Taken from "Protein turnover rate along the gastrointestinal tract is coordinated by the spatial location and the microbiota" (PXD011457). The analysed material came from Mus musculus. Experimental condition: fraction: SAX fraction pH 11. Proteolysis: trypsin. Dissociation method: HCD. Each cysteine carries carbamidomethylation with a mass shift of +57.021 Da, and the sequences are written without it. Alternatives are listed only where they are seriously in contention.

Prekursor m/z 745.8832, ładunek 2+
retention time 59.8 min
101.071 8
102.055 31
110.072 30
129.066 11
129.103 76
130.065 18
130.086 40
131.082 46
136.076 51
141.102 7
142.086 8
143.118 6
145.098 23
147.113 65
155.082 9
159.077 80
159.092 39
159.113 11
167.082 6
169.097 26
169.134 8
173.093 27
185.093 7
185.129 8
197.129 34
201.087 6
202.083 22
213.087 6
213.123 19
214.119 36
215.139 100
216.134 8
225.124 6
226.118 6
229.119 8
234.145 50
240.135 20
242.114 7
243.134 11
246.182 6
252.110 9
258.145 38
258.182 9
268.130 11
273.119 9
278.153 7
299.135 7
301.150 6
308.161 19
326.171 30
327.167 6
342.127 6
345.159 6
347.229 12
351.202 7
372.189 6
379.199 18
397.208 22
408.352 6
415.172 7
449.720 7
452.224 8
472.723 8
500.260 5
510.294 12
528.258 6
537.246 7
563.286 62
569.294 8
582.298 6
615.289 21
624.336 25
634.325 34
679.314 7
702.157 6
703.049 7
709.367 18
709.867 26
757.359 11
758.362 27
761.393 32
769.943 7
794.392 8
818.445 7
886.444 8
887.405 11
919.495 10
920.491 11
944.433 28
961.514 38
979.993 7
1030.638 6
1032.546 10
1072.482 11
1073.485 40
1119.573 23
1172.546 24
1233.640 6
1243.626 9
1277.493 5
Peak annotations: [(147.113, "y1+ +K"), (234.145, "y2+ +S"), (347.229, "y3+ +L"), (510.294, "y4+ +Y"), (624.336, "y5+ +N"), (761.393, "y6+ +H"), (961.514, "y8+ +SI"), (1032.546, "y9+ +A"), (1119.573, "y10+ +S"), (159.077, "b2+ +SA"), (258.145, "b3+ +V"), (372.189, "b4+ +N"), (129.103, "y1-H2O+"), (130.086, "y1-NH3+"), (216.134, "y2-H2O+"), (240.135, "b3-H2O+"), (131.082, "a2+"), (273.119, "int(NSA)"), (301.150, "int(VNS)"), (415.172, "int(HNY)"), (452.224, "int(SIHN)"), (528.258, "int(IHNY)"), (110.072, "immonium H"), (136.076, "immonium Y")]
Best candidate: SAVNSASIHNYLSK
Match confidence: firm, 99%
Other possibilities: none
Formula: C64H103N19O22 | Explained intensity: 38% | Source protein: Neuroblastoma amplified sequence (Nbas, E9Q411)